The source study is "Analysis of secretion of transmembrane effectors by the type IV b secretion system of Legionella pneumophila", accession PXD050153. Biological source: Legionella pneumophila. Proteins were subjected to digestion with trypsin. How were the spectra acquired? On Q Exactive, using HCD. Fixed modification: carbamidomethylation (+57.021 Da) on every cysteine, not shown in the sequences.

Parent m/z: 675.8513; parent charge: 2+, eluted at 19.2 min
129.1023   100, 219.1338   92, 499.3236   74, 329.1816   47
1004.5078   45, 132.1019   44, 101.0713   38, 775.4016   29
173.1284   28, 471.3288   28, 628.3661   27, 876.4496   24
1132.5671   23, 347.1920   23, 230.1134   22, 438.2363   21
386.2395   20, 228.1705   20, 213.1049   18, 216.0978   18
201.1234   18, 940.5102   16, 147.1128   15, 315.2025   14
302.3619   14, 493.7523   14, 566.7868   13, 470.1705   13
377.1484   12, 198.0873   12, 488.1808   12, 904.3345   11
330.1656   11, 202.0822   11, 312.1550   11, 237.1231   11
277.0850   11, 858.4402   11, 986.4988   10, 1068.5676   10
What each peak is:
| m/z | ion |
|---|---|
| 132.1019 | y1 |
| 219.1338 | y2 |
| 347.1920 | y3 |
| 228.1705 | b2 |
| 315.2025 | b3 |
| 386.2395 | b4 |
| 499.3236 | b5 |
| 628.3661 | b6 |
| 775.4016 | b7 |
| 876.4496 | b8 |
| 1004.5078 | b9 |
| 1132.5671 | b10 |
| 566.7868 | b10^2 |
| 201.1234 | y2-H2O |
| 329.1816 | y3-H2O |
| 330.1656 | y3-NH3 |
| 858.4402 | b8-H2O |
| 940.5102 | b9-CH4SO |
| 986.4988 | b9-H2O |
| 493.7523 | b9-H2O^2 |
| 1068.5676 | b10-CH4SO |
| 471.3288 | a5 |
| 198.0873 | internal QS-H2O |
| 216.0978 | internal QS |
| 230.1134 | internal TQ |
| 277.0850 | internal EM[Oxidation] |
| 377.1484 | internal M[Oxidation]TQ |
| 101.0713 | Imm-Q |
Best match: KVSAIEM[Oxidation]TQQSL
Conf.: 0.99
Modified residues: oxidation on M7; Formula: C56H99N15O21S; Precursor error: +1.5 ppm; Explained intensity: 73%; Bonds covered: 10 of 11; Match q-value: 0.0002; Precursor neutral mass: 1349.688 Da; Specificity: one end was not made by the enzyme; Order not shown by the fragments: K1-V2